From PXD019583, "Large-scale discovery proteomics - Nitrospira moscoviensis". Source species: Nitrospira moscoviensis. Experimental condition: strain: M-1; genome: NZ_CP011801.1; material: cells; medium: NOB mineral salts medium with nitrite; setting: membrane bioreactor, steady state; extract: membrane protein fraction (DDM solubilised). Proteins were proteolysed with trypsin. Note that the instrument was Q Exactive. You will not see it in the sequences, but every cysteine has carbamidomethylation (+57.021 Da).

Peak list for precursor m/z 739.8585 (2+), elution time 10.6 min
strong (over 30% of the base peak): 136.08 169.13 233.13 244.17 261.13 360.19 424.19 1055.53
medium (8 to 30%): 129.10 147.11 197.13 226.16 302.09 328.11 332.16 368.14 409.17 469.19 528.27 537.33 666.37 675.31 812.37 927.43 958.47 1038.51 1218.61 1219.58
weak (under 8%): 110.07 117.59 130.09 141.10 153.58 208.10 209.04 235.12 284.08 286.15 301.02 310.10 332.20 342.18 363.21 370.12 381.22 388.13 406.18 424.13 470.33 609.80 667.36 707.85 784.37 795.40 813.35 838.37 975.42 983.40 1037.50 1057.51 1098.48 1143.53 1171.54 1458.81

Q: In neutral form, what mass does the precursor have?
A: The calculation (m/z − 1.00728) × 2 returns 1477.702 Da.

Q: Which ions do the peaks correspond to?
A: 110.07 (H immonium), 129.10 (y1-H2O), 130.09 (y1-NH3), 136.08 (Y immonium), 147.11 (y1), 197.13 (b2-CH4SO), 226.16 (y2-H2O), 233.13 (a2), 235.12 (internal HP), 244.17 (y2), 261.13 (b2), 360.19 (b3-CH4SO), 363.21 (y3-H2O), 381.22 (y3), 406.18 (b3-H2O), 424.19 (b3), 528.27 (y8++), 537.33 (y4), 609.80 (y9++), 666.37 (y5), 675.31 (internal PYEER), 795.40 (y6), 812.37 (internal PYEERH), 813.35 (b6), 958.47 (y7), 1038.51 (y8-NH3), 1055.53 (y8), 1098.48 (b8), 1218.61 (y9)

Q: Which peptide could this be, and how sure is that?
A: M(ox)LYPYEERHPK
Confidence: 0.99